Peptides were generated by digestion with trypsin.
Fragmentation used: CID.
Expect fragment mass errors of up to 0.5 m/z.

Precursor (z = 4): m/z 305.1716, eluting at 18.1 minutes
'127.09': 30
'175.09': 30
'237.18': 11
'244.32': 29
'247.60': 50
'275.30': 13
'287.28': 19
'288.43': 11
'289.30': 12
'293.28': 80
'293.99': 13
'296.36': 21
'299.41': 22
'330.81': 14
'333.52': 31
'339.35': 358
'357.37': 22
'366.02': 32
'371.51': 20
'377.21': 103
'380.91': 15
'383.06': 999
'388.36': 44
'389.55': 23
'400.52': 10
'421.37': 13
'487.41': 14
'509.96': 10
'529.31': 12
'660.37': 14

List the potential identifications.
AMRENEVIKK
Confidence: firm, 99%

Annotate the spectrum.
a2 (175.09) | y8+++ (339.35) | y9-H2O+++ (377.21) | y9+++ (383.06) | y3 (388.36)

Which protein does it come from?
Glutamine synthetase (glnA, P0A040), residues 400 to 409 (shared; other genes: 3).

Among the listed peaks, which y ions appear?
y3, y8 and y9.

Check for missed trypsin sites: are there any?
2, namely after R3 and K9.

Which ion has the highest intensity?
The ion y9+++ accounts for m/z 383.06: the last 9 residues (MRENEVIKK), charge 3+.